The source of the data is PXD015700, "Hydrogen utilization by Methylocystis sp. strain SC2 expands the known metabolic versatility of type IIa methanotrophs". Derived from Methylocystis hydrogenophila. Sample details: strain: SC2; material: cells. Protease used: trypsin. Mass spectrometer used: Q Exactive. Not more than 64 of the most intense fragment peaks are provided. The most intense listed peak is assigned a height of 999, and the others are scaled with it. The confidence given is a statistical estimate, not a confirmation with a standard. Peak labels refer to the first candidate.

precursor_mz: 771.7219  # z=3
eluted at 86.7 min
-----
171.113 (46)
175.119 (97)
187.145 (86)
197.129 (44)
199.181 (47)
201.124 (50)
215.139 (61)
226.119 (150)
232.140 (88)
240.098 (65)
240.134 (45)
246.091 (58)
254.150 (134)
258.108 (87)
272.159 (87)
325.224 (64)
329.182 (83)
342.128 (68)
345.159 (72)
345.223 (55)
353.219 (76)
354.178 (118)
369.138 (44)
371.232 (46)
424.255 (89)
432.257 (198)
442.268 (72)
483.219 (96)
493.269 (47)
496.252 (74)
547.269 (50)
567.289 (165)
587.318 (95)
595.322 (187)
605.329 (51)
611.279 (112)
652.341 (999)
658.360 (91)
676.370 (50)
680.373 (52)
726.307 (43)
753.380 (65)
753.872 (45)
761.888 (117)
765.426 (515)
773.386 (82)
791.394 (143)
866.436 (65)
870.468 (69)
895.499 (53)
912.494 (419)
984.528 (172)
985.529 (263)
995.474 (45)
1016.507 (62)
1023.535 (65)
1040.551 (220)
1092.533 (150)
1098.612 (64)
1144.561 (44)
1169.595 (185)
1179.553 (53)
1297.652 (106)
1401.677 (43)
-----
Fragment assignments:
y6: 652.341
y7: 765.426
y8: 912.494
y9: 1040.551
y4: 432.257
y5: 595.322
y10: 1169.595
int. PQ: 226.119
b8: 791.394
b3-H2O: 254.150
int. PQQ: 354.178
y13²⁺: 761.888
int. PQQEQ: 611.279
y11: 1297.652
y1: 175.119
int. PQQE: 483.219
b6-H2O: 587.318
b7-H2O: 658.360
b5-H2O: 424.255
y2: 232.140
int. QE: 258.108
b3: 272.159
int. GTVA: 329.182
b8-H2O: 773.386
b4-H2O: 353.219
b5: 442.268
int. QE-H2O: 240.098
y13-NH3²⁺: 753.380
y9-NH3: 1023.535
b10: 1016.507
y3: 345.223
b6: 605.329
b7: 676.370
int. TV: 201.124
b4: 371.232
b2: 171.113
b11: 1144.561
b13: 1401.677
Candidate: LGTVAYADPQQEQFLGYSLGR [firm]
Elemental formula: C104H157N27O33; Monoisotopic mass: 2312.1437 Da; Intensity explained: 73%; Bond coverage: 18 of 20; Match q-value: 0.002; Observed mass: 2312.144 Da